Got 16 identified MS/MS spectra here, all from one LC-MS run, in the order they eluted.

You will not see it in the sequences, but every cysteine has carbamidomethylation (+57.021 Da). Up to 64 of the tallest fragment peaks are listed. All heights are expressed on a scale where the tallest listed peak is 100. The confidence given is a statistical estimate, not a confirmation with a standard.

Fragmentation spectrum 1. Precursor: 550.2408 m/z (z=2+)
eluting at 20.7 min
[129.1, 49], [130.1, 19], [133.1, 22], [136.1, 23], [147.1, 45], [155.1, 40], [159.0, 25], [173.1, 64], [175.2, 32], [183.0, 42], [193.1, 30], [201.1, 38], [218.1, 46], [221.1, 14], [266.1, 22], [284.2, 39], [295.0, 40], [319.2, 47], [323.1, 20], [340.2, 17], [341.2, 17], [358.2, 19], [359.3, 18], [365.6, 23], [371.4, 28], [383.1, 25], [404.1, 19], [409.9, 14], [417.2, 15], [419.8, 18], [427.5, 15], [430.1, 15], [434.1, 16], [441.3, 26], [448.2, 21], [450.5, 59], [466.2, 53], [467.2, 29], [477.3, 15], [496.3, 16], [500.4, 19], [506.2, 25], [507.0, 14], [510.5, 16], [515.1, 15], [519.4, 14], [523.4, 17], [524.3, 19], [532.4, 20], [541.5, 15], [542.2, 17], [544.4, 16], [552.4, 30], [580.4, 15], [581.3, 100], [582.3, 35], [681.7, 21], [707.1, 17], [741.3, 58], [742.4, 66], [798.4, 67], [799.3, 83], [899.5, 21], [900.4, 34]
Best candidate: EATGCDFTAK
Certainty: 0.99
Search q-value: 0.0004
Stretches of unproven order: E1-A2
Fragment ions: y(1) 147.1; y(2) 218.1; y(3) 319.2; y(4) 466.2; y(5) 581.3; y(6) 741.3; y(6)^2+ 371.4; y(7) 798.4; y(8) 899.5; y(8)^2+ 450.5; b(2) 201.1; y(1)-H2O 129.1; y(4)-H2O 448.2; b(2)-H2O 183.0; b(3)-H2O 284.2; b(4)-H2O 341.2; a(2) 173.1; precursor-H2O^2+ 541.5; y(5) M+1 582.3

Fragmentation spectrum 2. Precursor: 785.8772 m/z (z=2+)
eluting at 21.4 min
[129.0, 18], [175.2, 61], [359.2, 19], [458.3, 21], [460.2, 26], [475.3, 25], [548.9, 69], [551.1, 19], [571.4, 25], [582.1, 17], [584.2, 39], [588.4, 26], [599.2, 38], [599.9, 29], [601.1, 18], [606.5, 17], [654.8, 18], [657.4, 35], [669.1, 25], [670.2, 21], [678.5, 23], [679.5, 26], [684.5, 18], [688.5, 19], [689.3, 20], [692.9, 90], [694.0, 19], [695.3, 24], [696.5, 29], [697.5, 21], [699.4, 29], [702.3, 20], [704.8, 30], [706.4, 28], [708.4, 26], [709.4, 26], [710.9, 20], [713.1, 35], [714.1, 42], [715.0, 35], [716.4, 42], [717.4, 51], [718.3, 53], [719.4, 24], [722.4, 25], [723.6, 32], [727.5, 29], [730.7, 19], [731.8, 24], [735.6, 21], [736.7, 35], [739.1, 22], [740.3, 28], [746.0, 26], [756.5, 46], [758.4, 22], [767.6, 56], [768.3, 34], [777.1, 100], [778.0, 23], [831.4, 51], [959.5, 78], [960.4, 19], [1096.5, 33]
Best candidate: [Acetyl]-TTETHQDQQTALR
Certainty: 0.99
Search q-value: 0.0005
Protein match: DUF883 domain-containing protein (N4G62_00810, A0ABU5LLD1)
Stretches of unproven order: T1-T4, A11-L12
Fragment ions: y(1) 175.2; y(3) 359.2; y(4) 460.2; y(5) 588.4; y(6) 716.4; y(7) 831.4; y(8) 959.5; y(9) 1096.5; y(9)^2+ 548.9; b(4) 475.3; b(6) 740.3; y(5)-NH3 571.4; y(6)-NH3 699.4; b(6)-H2O 722.4; a(5) 584.2; precursor-H2O^2+ 777.1; y(8) M+1 960.4

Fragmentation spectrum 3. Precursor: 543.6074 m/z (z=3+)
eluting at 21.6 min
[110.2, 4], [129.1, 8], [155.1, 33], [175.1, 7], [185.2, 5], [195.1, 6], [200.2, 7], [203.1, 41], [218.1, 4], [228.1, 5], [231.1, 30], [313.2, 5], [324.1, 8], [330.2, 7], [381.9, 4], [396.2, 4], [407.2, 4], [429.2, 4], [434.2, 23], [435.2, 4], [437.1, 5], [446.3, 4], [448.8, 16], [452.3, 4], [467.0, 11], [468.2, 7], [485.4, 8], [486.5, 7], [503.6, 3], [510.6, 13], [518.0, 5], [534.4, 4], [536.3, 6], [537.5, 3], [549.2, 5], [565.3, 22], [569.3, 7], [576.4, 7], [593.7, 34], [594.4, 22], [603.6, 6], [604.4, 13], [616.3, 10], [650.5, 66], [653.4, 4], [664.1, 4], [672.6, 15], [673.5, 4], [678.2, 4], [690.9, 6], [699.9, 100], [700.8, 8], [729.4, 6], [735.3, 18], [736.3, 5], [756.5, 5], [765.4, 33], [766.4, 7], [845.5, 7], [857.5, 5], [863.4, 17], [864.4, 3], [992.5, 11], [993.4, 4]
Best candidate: VMVLGHEKGEDTASR
Certainty: 0.99
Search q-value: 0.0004
Protein match: Acetyl-coenzyme A carboxylase carboxyl transferase subunit alpha (accA, A0A7Y7URC0)
Stretches of unproven order: G9-E10, T12-S14
Fragment ions: y(1) 175.1; y(4) 434.2; y(5) 549.2; y(7) 735.3; y(8) 863.4; y(9) 992.5; y(10)^2+ 565.3; y(11)^2+ 593.7; y(12)^2+ 650.5; y(13)^2+ 699.9; y(13)^3+ 467.0; y(14)^2+ 765.4; y(14)^3+ 510.6; b(2) 231.1; b(3) 330.2; y(8)-H2O 845.5; a(2) 203.1; H immonium 110.2; y(4) M+1 435.2; y(7) M+1 736.3; y(8) M+1 864.4; y(9) M+1 993.4

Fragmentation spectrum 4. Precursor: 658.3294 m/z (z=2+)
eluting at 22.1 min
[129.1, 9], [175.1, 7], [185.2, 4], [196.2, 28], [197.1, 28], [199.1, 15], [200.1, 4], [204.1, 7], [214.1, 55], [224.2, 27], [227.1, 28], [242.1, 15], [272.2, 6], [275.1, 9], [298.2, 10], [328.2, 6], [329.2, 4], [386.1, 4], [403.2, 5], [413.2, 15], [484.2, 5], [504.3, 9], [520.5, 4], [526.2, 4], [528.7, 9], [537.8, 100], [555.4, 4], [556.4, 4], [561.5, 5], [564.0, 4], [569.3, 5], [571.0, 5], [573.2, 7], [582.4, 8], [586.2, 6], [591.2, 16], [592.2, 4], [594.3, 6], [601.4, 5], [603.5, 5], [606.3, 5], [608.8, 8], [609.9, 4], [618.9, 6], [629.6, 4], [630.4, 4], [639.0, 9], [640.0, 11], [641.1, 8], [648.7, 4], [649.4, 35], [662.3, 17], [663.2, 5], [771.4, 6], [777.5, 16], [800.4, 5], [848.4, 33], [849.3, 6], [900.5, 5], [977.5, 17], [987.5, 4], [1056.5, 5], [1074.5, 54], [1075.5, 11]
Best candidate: QLPEADASTQAGK
Certainty: 0.99
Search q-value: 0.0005
Stretches of unproven order: G12-K13
Fragment ions: y(2) 204.1; y(3) 275.1; y(4) 403.2; y(5) 504.3; y(6) 591.2; y(7) 662.3; y(8) 777.5; y(9) 848.4; y(10) 977.5; y(11) 1074.5; y(11)^2+ 537.8; y(12)^2+ 594.3; b(2) 242.1; y(1)-H2O 129.1; y(4)-NH3 386.1; y(6)-H2O 573.2; y(11)-H2O 1056.5; b(2)-H2O 224.2; a(2) 214.1; precursor-H2O^2+ 649.4; y(6) M+1 592.2; y(7) M+1 663.2; y(9) M+1 849.3; y(11) M+1 1075.5

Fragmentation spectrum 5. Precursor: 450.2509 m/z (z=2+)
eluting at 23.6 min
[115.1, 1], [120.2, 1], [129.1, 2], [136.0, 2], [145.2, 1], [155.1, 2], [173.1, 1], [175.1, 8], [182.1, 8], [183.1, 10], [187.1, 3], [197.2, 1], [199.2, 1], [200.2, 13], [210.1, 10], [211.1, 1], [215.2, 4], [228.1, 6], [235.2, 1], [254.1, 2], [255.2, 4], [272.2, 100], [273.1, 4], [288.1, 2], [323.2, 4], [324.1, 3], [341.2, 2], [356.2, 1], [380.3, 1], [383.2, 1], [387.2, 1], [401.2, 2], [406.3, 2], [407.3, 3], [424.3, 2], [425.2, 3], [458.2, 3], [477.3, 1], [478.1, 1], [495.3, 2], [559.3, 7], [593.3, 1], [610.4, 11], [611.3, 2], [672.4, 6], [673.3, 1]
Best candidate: QVLTADPR
Certainty: 0.99
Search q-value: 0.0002
Stretches of unproven order: Q1-V2, A5-D6
Fragment ions: y(1) 175.1; y(2) 272.2; y(4) 458.2; y(5) 559.3; y(6) 672.4; b(2) 228.1; b(3) 341.2; y(2)-H2O 254.1; y(2)-NH3 255.2; b(2)-H2O 210.1; b(3)-H2O 323.2; b(4)-NH3 425.2; b(5)-H2O 495.3; b(6)-H2O 610.4; a(2) 200.2; y(6) M+1 673.3

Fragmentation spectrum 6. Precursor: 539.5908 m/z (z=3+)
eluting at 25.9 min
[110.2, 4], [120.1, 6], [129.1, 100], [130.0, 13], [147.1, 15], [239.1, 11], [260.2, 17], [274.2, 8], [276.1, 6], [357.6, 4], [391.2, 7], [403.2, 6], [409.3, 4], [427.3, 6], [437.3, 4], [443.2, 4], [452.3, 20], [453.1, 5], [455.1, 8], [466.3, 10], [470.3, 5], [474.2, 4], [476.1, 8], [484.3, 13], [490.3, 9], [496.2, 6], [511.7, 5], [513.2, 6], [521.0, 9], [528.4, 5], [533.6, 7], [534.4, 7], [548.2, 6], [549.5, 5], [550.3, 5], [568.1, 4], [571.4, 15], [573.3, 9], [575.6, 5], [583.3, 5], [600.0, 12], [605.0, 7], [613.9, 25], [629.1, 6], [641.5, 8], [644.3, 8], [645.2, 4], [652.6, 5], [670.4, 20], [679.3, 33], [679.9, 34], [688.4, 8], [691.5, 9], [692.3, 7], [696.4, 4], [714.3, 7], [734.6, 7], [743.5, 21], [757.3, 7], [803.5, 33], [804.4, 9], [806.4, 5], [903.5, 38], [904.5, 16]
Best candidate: MKTDTHPDYHMIK
Certainty: 0.99
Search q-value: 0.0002
Protein match: Large ribosomal subunit protein bL31 (rpmE, A0A147J5F4)
Stretches of unproven order: K2-D4, M11-I12
Fragment ions: y(1) 147.1; y(3) 391.2; y(4) 528.4; y(5) 691.5; y(6) 806.4; y(7) 903.5; y(7)^2+ 452.3; y(8)^2+ 521.0; y(9)^2+ 571.4; y(12)^2+ 743.5; b(6) 714.3; b(10)^2+ 613.9; y(1)-H2O 129.1; b(6)^3+ or b(4)^2+ 239.1; b(2) or y(2) 260.2; b(11)-H2O^2+ or y(11)-H2O^2+ 670.4; y(11)^2+ or b(11)^2+ 679.3; H immonium 110.2; y(7) M+1 904.5

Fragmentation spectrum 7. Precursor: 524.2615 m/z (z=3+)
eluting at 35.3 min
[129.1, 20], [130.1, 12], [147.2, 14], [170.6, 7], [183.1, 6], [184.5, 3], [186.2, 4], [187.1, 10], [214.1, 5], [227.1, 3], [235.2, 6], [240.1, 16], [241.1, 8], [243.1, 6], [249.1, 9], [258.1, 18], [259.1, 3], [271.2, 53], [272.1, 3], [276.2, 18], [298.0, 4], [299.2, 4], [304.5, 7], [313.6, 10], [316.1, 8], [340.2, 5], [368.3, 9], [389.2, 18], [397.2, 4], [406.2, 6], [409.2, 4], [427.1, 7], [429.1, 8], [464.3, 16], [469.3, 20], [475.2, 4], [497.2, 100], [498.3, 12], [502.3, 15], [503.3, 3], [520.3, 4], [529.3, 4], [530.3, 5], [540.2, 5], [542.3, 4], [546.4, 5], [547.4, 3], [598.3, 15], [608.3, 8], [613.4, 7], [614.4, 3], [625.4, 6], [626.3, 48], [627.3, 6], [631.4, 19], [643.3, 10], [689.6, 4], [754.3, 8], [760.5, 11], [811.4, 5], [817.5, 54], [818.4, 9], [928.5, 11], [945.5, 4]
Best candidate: RGGPEEQGEELIEK
Certainty: 0.99
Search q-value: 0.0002
Protein match: Small ribosomal subunit protein uS5 (rpsE, A0ABU5LV92)
Stretches of unproven order: R1-G2
Fragment ions: y(1) 147.2; y(2) 276.2; y(3) 389.2; y(4) 502.3; y(5) 631.4; y(6) 760.5; y(7) 817.5; y(7)^2+ 409.2; y(8) 945.5; b(2) 214.1; b(3) 271.2; b(4) 368.3; b(5) 497.2; b(5)^2+ 249.1; b(6) 626.3; b(6)^2+ 313.6; b(7) 754.3; b(8) 811.4; b(8)^2+ 406.2; y(2)-H2O 258.1; y(5)-H2O 613.4; y(8)-NH3 928.5; y(8)-H2O^2+ 464.3; b(6)-H2O 608.3; a(2) 186.2; a(3) 243.1; a(4) 340.2; a(5) 469.3; a(6) 598.3; a(1) or y(1)-H2O 129.1; b(5) M+1 498.3; y(4) M+1 503.3; b(6) M+1 627.3; y(7) M+1 818.4

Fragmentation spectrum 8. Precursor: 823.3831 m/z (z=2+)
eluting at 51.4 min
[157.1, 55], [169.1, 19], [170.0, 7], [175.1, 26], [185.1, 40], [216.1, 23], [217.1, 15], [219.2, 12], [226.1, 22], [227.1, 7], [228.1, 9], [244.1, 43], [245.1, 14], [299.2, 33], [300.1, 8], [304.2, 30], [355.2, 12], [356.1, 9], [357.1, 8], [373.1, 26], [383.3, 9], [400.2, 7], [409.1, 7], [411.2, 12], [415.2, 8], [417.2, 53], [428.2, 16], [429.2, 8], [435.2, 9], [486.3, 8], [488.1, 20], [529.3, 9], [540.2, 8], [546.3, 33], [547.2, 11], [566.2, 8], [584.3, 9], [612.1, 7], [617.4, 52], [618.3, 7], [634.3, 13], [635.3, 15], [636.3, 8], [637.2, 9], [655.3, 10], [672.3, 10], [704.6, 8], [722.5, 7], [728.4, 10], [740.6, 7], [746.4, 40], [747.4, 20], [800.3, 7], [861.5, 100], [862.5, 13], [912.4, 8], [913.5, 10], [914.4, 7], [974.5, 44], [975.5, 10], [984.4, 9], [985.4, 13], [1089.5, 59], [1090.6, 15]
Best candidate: ALNEEDLDEAEIER
Certainty: 0.99
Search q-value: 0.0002
Protein match: Elongation factor Ts (tsf, A0A7Y7QWZ3)
Stretches of unproven order: A1-L2
Fragment ions: y(1) 175.1; y(2) 304.2; y(3) 417.2; y(4) 546.3; y(5) 617.4; y(6) 746.4; y(7) 861.5; y(8) 974.5; y(9) 1089.5; b(2) 185.1; b(3) 299.2; b(4) 428.2; b(6) 672.3; y(6)-H2O 728.4; y(12)-H2O^2+ 722.5; b(4)-NH3 411.2; b(5)-NH3 540.2; b(6)-NH3 655.3; a(2) or y(1)-H2O 157.1; a(5) or y(4)-NH3 529.3; y(4) M+1 547.2; y(5) M+1 618.3; y(6) M+1 747.4; y(7) M+1 862.5; y(8) M+1 975.5; y(9) M+1 1090.6

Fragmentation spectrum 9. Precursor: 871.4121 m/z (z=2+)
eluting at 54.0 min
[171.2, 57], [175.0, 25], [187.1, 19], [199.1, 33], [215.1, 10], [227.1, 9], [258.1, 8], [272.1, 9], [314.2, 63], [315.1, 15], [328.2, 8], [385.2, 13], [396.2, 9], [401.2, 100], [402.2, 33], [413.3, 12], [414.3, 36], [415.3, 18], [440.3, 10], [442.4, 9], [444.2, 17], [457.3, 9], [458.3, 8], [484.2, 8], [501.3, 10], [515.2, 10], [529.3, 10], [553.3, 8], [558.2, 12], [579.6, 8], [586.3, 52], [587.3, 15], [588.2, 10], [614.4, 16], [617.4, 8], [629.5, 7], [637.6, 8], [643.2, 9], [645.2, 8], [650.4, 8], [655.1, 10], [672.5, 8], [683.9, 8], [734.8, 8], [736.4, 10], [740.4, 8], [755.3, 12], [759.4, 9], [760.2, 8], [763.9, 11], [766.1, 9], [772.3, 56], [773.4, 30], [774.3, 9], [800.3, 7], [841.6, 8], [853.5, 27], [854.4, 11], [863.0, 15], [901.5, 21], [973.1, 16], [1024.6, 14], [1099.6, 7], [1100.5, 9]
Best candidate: VVDVDDGGNVWGQPER
Certainty: 0.99
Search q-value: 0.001
Protein match: Ribonuclease R (rnr, A0A7Y7QSR1)
Stretches of unproven order: G7-V10, P14-E15
Fragment ions: y(1) 175.0; y(3) 401.2; y(4) 529.3; y(5) 586.3; y(6) 772.3; y(10) 1099.6; b(2) 199.1; b(3) 314.2; b(4) 413.3; b(6) 643.2; b(8)-NH3 740.4; a(2) 171.2; a(4) 385.2; y(3) M+1 402.2; y(5) M+1 587.3; y(6) M+1 773.4

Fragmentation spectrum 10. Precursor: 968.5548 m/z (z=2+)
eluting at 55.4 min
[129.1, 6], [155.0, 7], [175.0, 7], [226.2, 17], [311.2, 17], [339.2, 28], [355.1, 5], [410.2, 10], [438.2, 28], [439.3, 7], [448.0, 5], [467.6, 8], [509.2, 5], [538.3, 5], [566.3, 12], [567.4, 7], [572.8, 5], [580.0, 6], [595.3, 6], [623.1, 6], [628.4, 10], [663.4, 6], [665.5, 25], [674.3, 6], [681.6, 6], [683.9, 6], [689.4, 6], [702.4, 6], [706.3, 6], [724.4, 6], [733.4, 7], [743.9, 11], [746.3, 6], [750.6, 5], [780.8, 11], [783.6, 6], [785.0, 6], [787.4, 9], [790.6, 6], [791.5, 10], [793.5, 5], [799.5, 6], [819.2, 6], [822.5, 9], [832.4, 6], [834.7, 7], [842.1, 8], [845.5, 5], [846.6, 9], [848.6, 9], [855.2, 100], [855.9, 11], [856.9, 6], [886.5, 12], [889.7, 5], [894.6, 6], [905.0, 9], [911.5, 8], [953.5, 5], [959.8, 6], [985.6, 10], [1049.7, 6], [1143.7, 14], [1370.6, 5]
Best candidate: KVPGAIVGAGTVVNEQQLR
Certainty: 0.99
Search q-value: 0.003
Protein match: 2-dehydro-3-deoxy-phosphogluconate aldolase (eda, A0ABU5LP26)
Stretches of unproven order: P3-I6, G8-A9, G10-T11, N14-L18
Fragment ions: y(1) 175.0; y(6) 787.4; y(7) 886.5; y(8) 985.6; y(10) 1143.7; y(17)^2+ 855.2; y(18)^2+ 905.0; b(6) 566.3; b(7) 665.5; b(9) 793.5; b(10)-H2O 832.4; a(6) 538.3; a(10) 822.5; precursor-H2O^2+ 959.8

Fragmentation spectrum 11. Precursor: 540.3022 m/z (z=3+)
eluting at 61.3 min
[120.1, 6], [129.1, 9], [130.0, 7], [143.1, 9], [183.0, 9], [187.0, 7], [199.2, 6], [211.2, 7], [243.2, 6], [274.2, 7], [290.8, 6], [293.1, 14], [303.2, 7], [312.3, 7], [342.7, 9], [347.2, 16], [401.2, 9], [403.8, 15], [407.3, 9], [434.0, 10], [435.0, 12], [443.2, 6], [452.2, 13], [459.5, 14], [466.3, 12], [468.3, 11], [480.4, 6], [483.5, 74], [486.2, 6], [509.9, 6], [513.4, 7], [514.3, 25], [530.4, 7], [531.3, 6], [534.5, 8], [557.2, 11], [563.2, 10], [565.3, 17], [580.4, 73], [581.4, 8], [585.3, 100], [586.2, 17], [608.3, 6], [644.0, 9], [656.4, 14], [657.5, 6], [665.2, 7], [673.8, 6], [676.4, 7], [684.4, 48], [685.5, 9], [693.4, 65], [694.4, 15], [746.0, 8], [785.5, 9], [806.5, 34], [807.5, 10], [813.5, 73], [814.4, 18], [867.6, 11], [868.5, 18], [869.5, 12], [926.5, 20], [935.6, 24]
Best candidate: RDEIAVELLNYRK
Certainty: 0.99
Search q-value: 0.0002
Stretches of unproven order: R1-E3, R12-K13
Fragment ions: y(2) 303.2; y(3) 466.3; y(4) 580.4; y(4)^2+ 290.8; y(5) 693.4; y(5)^2+ 347.2; y(6) 806.5; y(6)^2+ 403.8; y(7) 935.6; y(7)^2+ 468.3; b(3) 401.2; b(4) 514.3; b(5) 585.3; b(5)^2+ 293.1; b(6) 684.4; b(6)^2+ 342.7; b(7) 813.5; b(8) 926.5; y(5)-NH3 676.4; y(7)-H2O^2+ 459.5; a(1) or y(1)-H2O 129.1; b(7)^2+ or y(10)^3+ 407.3; y(4) M+1 581.4; b(5) M+1 586.2; b(6) M+1 685.5; y(5) M+1 694.4; y(6) M+1 807.5; b(7) M+1 814.4

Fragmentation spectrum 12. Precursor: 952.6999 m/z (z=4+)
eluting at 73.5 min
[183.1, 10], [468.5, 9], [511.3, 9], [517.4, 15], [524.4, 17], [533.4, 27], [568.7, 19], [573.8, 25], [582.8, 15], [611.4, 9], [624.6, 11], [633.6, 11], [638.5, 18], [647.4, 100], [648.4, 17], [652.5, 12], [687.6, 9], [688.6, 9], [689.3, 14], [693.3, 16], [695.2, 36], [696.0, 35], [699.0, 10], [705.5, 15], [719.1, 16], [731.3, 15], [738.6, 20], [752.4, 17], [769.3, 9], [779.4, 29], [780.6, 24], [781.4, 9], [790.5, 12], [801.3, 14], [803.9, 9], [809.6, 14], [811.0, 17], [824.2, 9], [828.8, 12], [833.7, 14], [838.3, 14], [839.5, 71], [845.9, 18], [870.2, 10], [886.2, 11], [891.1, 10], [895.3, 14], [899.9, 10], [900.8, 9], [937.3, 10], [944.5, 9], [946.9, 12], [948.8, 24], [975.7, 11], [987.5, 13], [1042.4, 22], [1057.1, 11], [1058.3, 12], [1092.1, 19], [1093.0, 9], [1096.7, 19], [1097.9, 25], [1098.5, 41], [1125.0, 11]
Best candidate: TGTQEPGRHTVEPIGGPTTLTAMVGDNHDYRGEWGA
Certainty: 0.90
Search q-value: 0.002
Stretches of unproven order: T1-E5, P6-T10, P13-I14, P17-D29, Y30-A36
Fragment ions: y(7) 838.3; y(22)^3+ 769.3; b(5) 517.4; b(10)^2+ 533.4; b(11)^2+ 582.8; b(12)^2+ 647.4; b(14)^2+ 752.4; b(16)^2+ 809.6; y(15)^2+ or y(24)^3+ 839.5

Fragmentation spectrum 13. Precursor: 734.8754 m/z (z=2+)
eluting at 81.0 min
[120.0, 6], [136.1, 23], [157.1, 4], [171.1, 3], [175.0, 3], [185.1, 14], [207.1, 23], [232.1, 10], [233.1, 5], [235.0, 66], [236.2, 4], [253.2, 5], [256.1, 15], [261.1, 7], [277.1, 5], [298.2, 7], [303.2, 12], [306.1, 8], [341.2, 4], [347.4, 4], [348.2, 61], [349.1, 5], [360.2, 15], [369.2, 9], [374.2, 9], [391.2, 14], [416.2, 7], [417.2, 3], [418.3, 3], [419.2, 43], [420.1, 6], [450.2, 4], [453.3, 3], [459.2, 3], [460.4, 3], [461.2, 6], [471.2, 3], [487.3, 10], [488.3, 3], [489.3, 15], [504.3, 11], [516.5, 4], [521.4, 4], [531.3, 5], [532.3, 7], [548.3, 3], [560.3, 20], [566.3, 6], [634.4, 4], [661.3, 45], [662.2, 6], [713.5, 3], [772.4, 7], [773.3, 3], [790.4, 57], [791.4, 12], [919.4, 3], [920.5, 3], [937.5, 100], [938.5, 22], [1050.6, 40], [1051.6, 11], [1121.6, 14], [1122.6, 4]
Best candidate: YALALFETAEQGR
Certainty: 0.99
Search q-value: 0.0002
Protein match: ATP synthase subunit delta (atpH, A0A7Y7QVW6)
Stretches of unproven order: Y1-A2
Fragment ions: y(1) 175.0; y(2) 232.1; y(3) 360.2; y(4) 489.3; y(5) 560.3; y(6) 661.3; y(7) 790.4; y(8) 937.5; y(9) 1050.6; y(10) 1121.6; b(2) 235.0; b(3) 348.2; b(4) 419.2; b(5) 532.3; y(1)-H2O 157.1; y(4)-H2O 471.2; y(7)-H2O 772.4; y(8)-H2O 919.4; a(2) 207.1; a(4) 391.2; a(5) 504.3; F immonium 120.0; b(4) M+1 420.1; y(6) M+1 662.2; y(7) M+1 791.4; y(8) M+1 938.5; y(9) M+1 1051.6; y(10) M+1 1122.6

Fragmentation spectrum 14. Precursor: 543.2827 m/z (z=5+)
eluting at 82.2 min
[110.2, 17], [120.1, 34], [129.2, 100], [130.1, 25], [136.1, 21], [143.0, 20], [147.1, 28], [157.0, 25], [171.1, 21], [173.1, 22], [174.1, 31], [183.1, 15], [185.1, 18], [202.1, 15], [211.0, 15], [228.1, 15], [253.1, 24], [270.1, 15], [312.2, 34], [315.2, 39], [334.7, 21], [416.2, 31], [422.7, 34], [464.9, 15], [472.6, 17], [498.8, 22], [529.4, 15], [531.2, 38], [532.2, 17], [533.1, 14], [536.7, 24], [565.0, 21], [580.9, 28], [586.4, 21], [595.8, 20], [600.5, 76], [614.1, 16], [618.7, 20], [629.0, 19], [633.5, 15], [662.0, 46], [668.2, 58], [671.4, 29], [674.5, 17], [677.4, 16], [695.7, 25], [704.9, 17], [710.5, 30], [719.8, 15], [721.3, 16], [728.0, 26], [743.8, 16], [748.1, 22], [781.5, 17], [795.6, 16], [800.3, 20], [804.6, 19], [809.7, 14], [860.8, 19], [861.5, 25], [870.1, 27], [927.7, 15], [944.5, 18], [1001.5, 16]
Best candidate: NSLGLVKFDMLNDHAIYLHDTPAK
Certainty: 0.99
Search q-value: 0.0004
Protein match: L,D-transpeptidase family protein (N4G62_00290, A0ABU5LKL5)
Stretches of unproven order: N1-S2, L3-V6, N12-D13, A15-I16, T21-A23
Fragment ions: y(1) 147.1; y(4) 416.2; y(5) 531.2; y(6) 668.2; y(6)^2+ 334.7; y(7) 781.5; y(8) 944.5; y(10)^2+ 565.0; y(11)^2+ 633.5; y(13)^2+ 748.1; y(14)^2+ 804.6; y(15)^2+ 870.1; y(16)^2+ 927.7; y(17)^2+ 1001.5; y(18)^3+ 710.5; b(2) 202.1; a(2) 174.1; y(3) or b(3) 315.2; y(21)^3+ or b(21)^3+ 800.3; F immonium 120.1; Y immonium 136.1; y(5) M+1 532.2

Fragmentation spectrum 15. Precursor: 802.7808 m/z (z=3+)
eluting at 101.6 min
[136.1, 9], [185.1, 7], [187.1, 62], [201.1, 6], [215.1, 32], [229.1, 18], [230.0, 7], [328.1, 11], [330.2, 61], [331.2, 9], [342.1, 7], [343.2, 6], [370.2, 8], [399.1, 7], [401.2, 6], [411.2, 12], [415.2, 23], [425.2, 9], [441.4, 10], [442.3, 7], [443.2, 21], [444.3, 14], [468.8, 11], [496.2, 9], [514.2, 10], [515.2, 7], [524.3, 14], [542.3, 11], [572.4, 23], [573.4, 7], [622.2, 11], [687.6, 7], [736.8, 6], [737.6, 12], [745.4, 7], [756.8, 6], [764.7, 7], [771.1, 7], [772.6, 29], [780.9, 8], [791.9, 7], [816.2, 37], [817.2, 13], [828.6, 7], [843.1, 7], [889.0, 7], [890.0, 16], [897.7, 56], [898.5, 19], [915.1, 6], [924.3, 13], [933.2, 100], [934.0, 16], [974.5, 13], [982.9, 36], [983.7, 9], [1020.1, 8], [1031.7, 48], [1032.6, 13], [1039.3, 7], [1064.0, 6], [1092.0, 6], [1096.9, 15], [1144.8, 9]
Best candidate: TLDLVAYSATGAVLGSVTDKGVLR
Certainty: 0.99
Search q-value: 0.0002
Protein match: TonB-dependent receptor (N4G62_00140, A0ABU5LKH5)
Stretches of unproven order: T1-L2, T10-L14, S16-D19, K20-R24
Fragment ions: y(5) 572.4; y(9) 974.5; y(10) 1031.7; y(15)^2+ 736.8; y(16)^2+ 772.6; y(17)^2+ 816.2; y(18)^2+ 897.7; y(19)^2+ 933.2; y(20)^2+ 982.9; y(21)^2+ 1039.3; y(22)^2+ 1096.9; b(2) 215.1; b(3) 330.2; b(4) 443.2; b(5) 542.3; y(3)-NH3 370.2; b(4)-H2O 425.2; b(5)-H2O 524.3; a(2) 187.1; a(4) or y(12)^3+ 415.2; y(11) or y(23)-NH3^2+ 1144.8; Y immonium 136.1; y(5) M+1 573.4; y(10) M+1 1032.6

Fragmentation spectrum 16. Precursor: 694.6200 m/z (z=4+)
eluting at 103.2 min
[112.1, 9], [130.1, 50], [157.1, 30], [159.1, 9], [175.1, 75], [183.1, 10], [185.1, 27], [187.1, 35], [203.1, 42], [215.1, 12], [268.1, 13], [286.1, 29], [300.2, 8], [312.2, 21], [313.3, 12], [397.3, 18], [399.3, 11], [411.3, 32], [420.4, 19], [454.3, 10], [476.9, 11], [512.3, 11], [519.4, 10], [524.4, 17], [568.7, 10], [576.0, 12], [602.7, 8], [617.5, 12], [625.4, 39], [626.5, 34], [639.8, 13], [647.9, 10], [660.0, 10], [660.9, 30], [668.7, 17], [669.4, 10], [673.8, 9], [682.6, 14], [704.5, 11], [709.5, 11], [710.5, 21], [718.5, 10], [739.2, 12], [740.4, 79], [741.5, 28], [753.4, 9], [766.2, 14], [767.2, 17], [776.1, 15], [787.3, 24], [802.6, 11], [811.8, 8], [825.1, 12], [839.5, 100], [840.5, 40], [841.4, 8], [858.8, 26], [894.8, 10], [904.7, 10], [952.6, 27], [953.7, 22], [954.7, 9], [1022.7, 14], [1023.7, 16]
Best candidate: TTTITTLHVDDTGPLADAIVDTLVHR
Certainty: 0.99
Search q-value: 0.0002
Stretches of unproven order: T3-L7, H8-V9, D10-T12, P14-D17
Fragment ions: y(1) 175.1; y(2) 312.2; y(3) 411.3; y(4) 524.4; y(5) 625.4; y(6) 740.4; y(7) 839.5; y(7)^2+ 420.4; y(8) 952.6; y(8)^2+ 476.9; y(9) 1023.7; y(9)^2+ 512.3; y(13)^2+ 710.5; y(14)^2+ 739.2; y(17)^2+ 904.7; y(19)^2+ 1022.7; b(2) 203.1; b(2)-H2O 185.1; b(14)-H2O^2+ 718.5; a(7) 704.5; y(6) M+1 741.5; y(7) M+1 840.5

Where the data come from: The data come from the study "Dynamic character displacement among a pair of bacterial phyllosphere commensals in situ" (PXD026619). The study covers Rhizobium sp. Leaf68 and Sphingomonas sp. Leaf257. Protein digestion was performed with trypsin. The mass spectrometer used was Orbitrap Fusion, with HCD as the fragmentation method. Fragment m/z values are accurate only to about 0.5.